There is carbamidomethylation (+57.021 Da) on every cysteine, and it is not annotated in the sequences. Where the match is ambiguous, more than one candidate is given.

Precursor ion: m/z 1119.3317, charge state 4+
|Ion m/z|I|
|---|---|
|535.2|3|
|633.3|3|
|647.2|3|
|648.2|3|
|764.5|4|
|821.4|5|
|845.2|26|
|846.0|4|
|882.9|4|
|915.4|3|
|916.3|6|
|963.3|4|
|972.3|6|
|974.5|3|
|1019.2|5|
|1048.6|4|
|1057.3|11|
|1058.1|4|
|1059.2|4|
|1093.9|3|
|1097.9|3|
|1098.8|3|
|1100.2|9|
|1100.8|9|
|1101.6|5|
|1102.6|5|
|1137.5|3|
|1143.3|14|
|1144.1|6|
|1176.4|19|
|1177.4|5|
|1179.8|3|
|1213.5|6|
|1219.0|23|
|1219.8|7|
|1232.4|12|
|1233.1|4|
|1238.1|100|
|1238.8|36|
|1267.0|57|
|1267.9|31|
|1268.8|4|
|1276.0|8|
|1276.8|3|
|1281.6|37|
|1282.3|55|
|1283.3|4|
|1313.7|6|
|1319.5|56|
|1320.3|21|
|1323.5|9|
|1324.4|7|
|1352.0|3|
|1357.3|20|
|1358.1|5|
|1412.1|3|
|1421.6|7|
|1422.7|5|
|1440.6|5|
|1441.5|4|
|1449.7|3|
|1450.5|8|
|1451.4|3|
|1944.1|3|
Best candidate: GVSYLLMGQVEENRGPVLPPESFVVLHRPNQDQILTNLSK, probability 0.90
Mods: none
Formula: C199H321N55O60S
Theoretical neutral mass: 4473.3479 Da
Precursor error: -11.2 ppm
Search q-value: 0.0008
Protein: Procollagen C-endopeptidase enhancer 1 (PCOLCE, Q15113)
Position in protein: 395-434
Protein's organism: Homo sapiens
Neutral mass: 4473.298 Da
Order not fixed by the main ion series: G1-L5, N13-R14, P16-V17, P19-K40
Fragment annotation:
- b6, 633.3
- b7, 764.5
- b8, 821.4
- y22 3+, 845.2
- b10, 1048.6
- y28 3+, 1057.3
- y29 3+ or b30-H2O 3+, 1100.2
- y31 3+, 1176.4
- y32 3+, 1219.0
- y33 3+, 1238.1
- y22 2+, 1267.0
- y34 3+, 1281.6
- y35 3+, 1319.5
- y23 2+, 1323.5
- y25 2+, 1421.6
- y26 2+, 1449.7

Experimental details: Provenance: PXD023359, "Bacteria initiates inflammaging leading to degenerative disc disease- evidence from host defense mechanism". Sample source (organism): Homo sapiens. The study asks whether bacteria trigger innate immune stimulation and inflammaging that lead to degenerative disc disease. It compares the proteomes of nucleus pulposus tissue from normal discs of brain-dead organ donors with herniated discs from microdiscectomy and degenerated discs from spinal fusion. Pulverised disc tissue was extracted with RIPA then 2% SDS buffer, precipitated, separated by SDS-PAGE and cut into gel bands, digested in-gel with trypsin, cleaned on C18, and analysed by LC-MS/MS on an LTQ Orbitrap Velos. Sample conditions: clinical group: herniated disc. The peptides come from proteins digested with trypsin. MS/MS on LTQ Orbitrap Velos, fragmentation by CID. Fragment masses are of low resolution, good to about 0.5 m/z.